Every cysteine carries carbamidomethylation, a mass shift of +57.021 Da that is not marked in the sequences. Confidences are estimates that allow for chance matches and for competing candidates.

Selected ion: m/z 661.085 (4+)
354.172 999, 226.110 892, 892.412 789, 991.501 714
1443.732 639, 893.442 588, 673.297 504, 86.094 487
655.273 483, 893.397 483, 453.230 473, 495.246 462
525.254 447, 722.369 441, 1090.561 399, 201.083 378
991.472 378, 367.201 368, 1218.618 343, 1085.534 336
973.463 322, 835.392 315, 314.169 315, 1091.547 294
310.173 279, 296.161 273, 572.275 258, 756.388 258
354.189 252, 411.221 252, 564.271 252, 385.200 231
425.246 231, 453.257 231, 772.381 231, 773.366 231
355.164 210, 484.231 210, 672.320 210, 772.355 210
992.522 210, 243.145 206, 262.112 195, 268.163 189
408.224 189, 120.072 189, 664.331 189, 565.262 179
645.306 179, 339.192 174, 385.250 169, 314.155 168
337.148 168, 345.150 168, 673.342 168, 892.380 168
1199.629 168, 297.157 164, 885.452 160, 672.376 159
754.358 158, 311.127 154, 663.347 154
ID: EALAQCVLAEIPQQVVGYFNTYK
Chance of being right: 0.99
Share of listed intensity explained: 42% | Source protein: Copine-3 (CPNE3, O75131) | Residues: 501-523
Matched peaks: 86.094 is imm L/I | 201.083 is b(2) | 296.161 is b(3)-H2O | 310.173 is y(2) | 314.169 is b(3) | 367.201 is b(4)-H2O | 411.221 is y(3) | 495.246 is b(5)-H2O | 645.306 is a(6) | 673.297 is b(6) | 722.369 is y(12) 2+ | 754.358 is b(7)-H2O | 772.355 is b(7) | 835.392 is y(6) | 885.452 is b(8) | 892.412 is y(7) | 973.463 is y(8)-H2O | 991.501 is y(8) | 1085.534 is b(10) | 1090.561 is y(9) | 1218.618 is y(10) | 1443.732 is y(12)

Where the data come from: Biological source: Homo sapiens. Sample conditions: strain: 201B7 induced pluripotent stem cell line (passage 32); material: cell lysate tryptic digest. The protease here was trypsin. Data were collected on TripleTOF 5600.